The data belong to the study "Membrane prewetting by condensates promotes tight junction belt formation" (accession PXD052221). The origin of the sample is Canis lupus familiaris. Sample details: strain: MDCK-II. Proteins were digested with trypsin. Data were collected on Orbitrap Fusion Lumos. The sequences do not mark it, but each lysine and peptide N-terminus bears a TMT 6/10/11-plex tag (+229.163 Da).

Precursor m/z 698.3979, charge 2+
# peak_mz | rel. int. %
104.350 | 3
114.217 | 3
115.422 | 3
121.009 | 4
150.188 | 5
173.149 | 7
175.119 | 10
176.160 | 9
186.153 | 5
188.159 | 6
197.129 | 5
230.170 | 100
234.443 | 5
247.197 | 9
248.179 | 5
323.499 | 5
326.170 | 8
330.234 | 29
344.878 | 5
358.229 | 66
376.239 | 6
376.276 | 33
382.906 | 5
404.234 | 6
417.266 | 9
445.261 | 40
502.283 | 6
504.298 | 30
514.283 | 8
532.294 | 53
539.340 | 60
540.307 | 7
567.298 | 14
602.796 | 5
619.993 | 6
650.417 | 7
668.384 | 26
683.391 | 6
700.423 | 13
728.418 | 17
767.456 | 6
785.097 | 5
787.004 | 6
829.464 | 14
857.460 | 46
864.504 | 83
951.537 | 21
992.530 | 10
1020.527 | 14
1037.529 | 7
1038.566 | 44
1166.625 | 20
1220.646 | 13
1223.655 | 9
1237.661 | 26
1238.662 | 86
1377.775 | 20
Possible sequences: {"QSSPVEYK": "99%"}
Formula: C57[13C]8H104N12[15N]2O19
Calculated monoisotopic mass: 1394.7811 Da
Mass error: +0.1 ppm
Backbone bonds with an ion: 7 of 7
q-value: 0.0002
Protein's organism: Canis lupus
Precursor neutral mass: 1394.781 Da
Ions assigned: cleaved tag = 230.170 | y5 = 864.504 | b1 = 358.229 | y2 = 539.340 | b3 = 532.294 | b6 = 857.460 | y7 = 1038.566 | b2 = 445.261 | y1 = 376.276 | a3 = 504.298 | a1 = 330.234 | y3 = 668.384 | y6 = 951.537 | b5 = 728.418 | a6 = 829.464 | b7 = 1020.527 | a5 = 700.423 | a7 = 992.530 | a2 = 417.266 | b3-18 = 514.283 | int. PVE = 326.170 | y4 = 767.456 | int. PV = 197.129